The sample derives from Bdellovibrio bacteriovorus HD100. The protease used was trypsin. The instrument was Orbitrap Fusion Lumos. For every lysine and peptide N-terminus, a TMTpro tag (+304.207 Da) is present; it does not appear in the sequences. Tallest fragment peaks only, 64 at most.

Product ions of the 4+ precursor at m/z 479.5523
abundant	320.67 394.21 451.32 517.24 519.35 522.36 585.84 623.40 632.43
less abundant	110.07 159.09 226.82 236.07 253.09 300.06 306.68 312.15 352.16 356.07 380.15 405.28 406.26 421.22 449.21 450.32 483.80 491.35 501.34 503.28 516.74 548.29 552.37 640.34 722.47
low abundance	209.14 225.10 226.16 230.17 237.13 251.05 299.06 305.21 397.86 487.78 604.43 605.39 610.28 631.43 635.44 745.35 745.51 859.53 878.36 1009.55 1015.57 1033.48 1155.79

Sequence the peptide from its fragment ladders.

The precursor at m/z 479.5523 with charge 4+ has a neutral mass of 1914.180 Da.

y ladder (C-terminus first), start = water + proton (19.018):
y1 451.32: +432.30 = K(+304.21)
y2 552.37: +101.05 = T
y3 623.40: +71.03 = A
y4 722.47: +99.07 = V
y5 859.53: +137.06 = H
Step from the last y ion to MH+: 1055.66 = a gap, not read here

b-ion series, N-terminus onward, starting at 1.007 (a proton):
b1 406.26: +405.25 = T with the terminal +304.21
b2 519.35: +113.09 = L/I
b3 632.43: +113.08 = L/I
b4 745.51: +113.08 = L/I

Given the precursor mass, the b ion at 745.51 and the y ion at 859.53 break bonds that are 311.15 apart: a gap, not read here

Sequence with mass gaps: TLLL[gap 311.15]HVATK. Read L as L or I.

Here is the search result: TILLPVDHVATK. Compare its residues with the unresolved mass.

311.15: PVD, 311.148 by calculation
Its calculated mass is 1914.180 Da, and the precursor gives 1914.180.

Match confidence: almost certain, 99%
Fragment ions:
m/z 110.07: immonium H
m/z 209.14: int(HV-CO)
m/z 225.10: int(DH-CO)
m/z 226.16: y1++
m/z 237.13: int(HV)
m/z 253.09: int(DH)
m/z 305.21: tag ion
m/z 312.15: int(PVD)
m/z 352.16: int(VDH)
m/z 406.26: b1
m/z 449.21: int(PVDH)
m/z 451.32: y1
m/z 487.78: y6++
m/z 491.35: a2
m/z 501.34: b2-H2O
m/z 519.35: b2
m/z 548.29: int(PVDHV)
m/z 552.37: y2
m/z 585.84: y8++
m/z 604.43: a3
m/z 605.39: y3-H2O
m/z 623.40: y3
m/z 632.43: b3
m/z 722.47: y4
m/z 745.51: b4
m/z 859.53: y5